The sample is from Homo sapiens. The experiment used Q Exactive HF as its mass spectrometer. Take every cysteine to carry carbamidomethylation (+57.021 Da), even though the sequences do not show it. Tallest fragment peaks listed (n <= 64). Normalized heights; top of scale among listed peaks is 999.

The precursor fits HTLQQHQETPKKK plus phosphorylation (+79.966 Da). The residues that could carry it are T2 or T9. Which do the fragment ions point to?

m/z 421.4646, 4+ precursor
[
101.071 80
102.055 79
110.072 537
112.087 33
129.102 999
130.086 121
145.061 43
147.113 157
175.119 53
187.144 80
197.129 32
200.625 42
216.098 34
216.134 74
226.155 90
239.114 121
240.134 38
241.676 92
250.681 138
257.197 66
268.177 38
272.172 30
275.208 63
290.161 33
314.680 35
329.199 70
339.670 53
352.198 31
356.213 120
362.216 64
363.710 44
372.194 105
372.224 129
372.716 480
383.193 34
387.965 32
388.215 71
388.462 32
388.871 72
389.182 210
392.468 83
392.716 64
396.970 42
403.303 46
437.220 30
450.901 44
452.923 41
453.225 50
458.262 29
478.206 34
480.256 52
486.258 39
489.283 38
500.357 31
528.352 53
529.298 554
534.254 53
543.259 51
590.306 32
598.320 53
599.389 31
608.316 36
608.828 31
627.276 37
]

The modified site is T9, giving HTLQQHQET[Phospho]PKKK. T9, not T2, is consistent with b2 at 239.114, b4 at 480.256 and b5 at 608.316.

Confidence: firm
Assignments: Q immonium (101.071), E immonium (102.055), H immonium (110.072), y1-18 (129.102), y1-17 (130.086), y1 (147.113), b2 (239.114), y4^2 (250.681), y2-18 (257.197), y2 (275.208), b3 (352.198), precursor-98^4 (396.970), y3 (403.303), b7^2 (437.220), b4 (480.256), y8-98^2 (489.283), y4 (500.357), b9-98^2 (543.259), b5-18 (590.306), b5 (608.316)